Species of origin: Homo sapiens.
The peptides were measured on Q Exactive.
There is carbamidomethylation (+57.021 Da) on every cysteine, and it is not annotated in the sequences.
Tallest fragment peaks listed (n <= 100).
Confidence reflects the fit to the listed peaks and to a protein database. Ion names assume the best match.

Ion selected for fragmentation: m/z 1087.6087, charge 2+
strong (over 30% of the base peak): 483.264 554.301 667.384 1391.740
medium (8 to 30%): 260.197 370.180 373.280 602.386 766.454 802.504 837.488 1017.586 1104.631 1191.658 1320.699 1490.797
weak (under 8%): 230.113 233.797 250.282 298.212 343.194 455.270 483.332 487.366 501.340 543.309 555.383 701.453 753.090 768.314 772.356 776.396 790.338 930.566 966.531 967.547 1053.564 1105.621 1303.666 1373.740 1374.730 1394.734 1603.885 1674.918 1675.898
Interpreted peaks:
ion	m/z
y13	1391.740
y5	602.386
y12	1320.699
y14	1490.797
y11	1191.658
y10	1104.631
y2	260.197
y3	373.280
y9	1017.586
y7	802.504
y10 isotope	1105.621
y15	1603.885
y4	501.340
y4-H2O	483.332
y6	701.453
y16 isotope	1675.898
y8	930.566
y13-NH3	1374.730
y16	1674.918
int TQI	343.194
y13-H2O	1373.740
int LLA	298.212
y12-NH3	1303.666
Call: CLLLALVAESSSQTVTQIIK
Confidence: very strong
Could also be: none
Modified residues: only the fixed ones
Precursor neutral mass: 2173.203 Da
Order taken from the database: C1-L4, I19-K20